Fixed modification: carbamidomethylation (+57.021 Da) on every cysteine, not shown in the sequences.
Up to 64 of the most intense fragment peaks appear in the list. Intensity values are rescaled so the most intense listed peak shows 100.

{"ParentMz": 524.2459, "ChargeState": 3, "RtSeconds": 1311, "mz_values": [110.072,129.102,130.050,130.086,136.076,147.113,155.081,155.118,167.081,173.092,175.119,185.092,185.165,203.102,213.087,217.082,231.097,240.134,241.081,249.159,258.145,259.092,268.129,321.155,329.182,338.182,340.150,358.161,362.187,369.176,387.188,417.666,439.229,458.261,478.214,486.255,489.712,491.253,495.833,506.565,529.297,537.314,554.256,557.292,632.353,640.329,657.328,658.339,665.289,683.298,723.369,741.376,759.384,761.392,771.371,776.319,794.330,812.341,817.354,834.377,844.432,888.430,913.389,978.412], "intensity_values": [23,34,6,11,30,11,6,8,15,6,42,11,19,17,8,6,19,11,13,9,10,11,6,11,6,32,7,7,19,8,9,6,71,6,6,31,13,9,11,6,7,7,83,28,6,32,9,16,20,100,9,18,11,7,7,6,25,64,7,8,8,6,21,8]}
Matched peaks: {"683.30": "y5", "554.26": "y4", "439.23": "y3", "812.34": "y6", "175.12": "y1", "338.18": "y2", "640.33": "b6-H2O", "486.26": "b4", "136.08": "imm(Y)", "557.29": "b5", "794.33": "y6-H2O", "913.39": "y7", "665.29": "y5-H2O", "231.10": "int. TE", "741.38": "b7-H2O", "203.10": "int. TT", "658.34": "b6", "241.08": "int. EE-H2O", "259.09": "int. EE", "321.16": "y2-NH3", "185.09": "b3-H2O²⁺", "240.13": "b2-H2O", "759.38": "b7", "258.15": "b2", "387.19": "b3", "213.09": "int. TE-H2O", "369.18": "b3-H2O", "358.16": "int. EEV", "340.15": "int. EEV-H2O", "529.30": "a5", "458.26": "a4", "173.09": "int. AT", "888.43": "b8", "217.08": "int. DT", "155.08": "int. AT-H2O"}
Candidate peptides:
#1 KEEVATTEEDTYR - 0.99
Modified residues: none | Molecular formula: C65H103N17O28 | Precursor mass error: +0.0 ppm | Share of listed intensity explained: 73% | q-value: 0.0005 | Protein match: Metalloendopeptidase (LOC115580127, A0A671UHR6) | Organism: Sparus aurata | Cleavage: one end was not made by the enzyme | Residues the ladder does not order: K1-E2

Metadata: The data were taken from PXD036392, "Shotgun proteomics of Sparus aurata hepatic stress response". The biological source of the sample is Sparus aurata. Enzyme used for proteolysis: trypsin. MS instrument: Q Exactive.